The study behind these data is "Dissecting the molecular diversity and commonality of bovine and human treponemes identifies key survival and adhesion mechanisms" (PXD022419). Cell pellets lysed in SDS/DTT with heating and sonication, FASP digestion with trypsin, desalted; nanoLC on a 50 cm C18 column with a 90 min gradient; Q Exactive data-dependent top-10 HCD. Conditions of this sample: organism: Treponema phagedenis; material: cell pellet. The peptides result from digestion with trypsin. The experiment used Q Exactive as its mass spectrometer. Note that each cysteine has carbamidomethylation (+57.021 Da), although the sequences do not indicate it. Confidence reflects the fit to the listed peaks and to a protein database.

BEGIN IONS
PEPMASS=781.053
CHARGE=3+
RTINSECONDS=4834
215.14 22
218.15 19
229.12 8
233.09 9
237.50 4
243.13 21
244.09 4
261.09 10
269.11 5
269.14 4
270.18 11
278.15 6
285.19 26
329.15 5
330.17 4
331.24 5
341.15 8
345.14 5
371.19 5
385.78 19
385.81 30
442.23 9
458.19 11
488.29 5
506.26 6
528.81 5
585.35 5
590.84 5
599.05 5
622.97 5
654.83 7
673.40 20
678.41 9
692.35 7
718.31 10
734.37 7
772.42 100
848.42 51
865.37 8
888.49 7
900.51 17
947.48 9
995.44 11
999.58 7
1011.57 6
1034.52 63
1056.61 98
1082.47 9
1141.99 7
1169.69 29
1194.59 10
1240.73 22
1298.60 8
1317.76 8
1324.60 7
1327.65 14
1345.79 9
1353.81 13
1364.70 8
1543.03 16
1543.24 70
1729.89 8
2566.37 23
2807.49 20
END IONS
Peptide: MELTNEFIESLSVNEVDIMK
How sure: 90%
Formula: C101H165N23O36S2; Matched intensity: 18%; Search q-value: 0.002; Protein: RNA-binding transcriptional accessory protein (FUT82_00330, A0A0B7GXM5); Position in protein: 1-20; Stretches of unproven order: M1-E2, L3-E6, I8-L11, E15-V16, D17-I18, M19-K20
Interpreted peaks: 1034.52 y9; 848.42 y7; 261.09 b2; 718.31 b6; 947.48 y8; 233.09 a2; 865.37 b7; 734.37 y6; 506.26 y4; 278.15 y2